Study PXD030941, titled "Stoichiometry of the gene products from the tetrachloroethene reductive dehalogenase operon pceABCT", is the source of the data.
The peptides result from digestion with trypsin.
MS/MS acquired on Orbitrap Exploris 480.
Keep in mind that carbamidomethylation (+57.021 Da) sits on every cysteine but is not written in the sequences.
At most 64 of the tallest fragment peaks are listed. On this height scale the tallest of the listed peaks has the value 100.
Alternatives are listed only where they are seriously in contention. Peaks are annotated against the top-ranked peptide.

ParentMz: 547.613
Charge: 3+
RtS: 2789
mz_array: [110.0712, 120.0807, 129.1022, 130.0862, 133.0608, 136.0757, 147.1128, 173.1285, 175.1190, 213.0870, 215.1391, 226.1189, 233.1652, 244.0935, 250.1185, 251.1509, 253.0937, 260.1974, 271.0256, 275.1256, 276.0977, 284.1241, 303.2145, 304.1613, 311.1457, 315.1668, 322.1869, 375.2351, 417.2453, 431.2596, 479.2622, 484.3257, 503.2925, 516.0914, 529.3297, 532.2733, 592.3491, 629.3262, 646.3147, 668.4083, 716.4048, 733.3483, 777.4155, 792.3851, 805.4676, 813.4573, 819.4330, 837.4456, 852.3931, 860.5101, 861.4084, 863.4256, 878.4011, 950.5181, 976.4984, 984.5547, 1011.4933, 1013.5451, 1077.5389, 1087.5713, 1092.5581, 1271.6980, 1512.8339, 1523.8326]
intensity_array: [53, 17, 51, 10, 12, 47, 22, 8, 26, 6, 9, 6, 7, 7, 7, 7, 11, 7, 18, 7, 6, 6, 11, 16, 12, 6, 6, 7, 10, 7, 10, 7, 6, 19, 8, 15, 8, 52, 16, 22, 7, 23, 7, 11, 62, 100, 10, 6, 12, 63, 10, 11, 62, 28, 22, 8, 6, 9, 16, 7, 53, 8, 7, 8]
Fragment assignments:
ion	m/z
y1	175.1190
y2	304.1613
y3	417.2453
y4	532.2733
y5	646.3147
y6	733.3483
y8	861.4084
b4	479.2622
b5	592.3491
b8	837.4456
b8-H2O	819.4330
Imm-H	110.0712
Putative peptide: VLHEISTGASNDLER (confidence 0.99)
Formula: C68H113N21O26; Calculated mass: 1639.8166 Da; Backbone bonds with an ion: 10 of 14; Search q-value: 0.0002; Precursor neutral mass: 1639.817 Da; Cleavage: one end was not made by the enzyme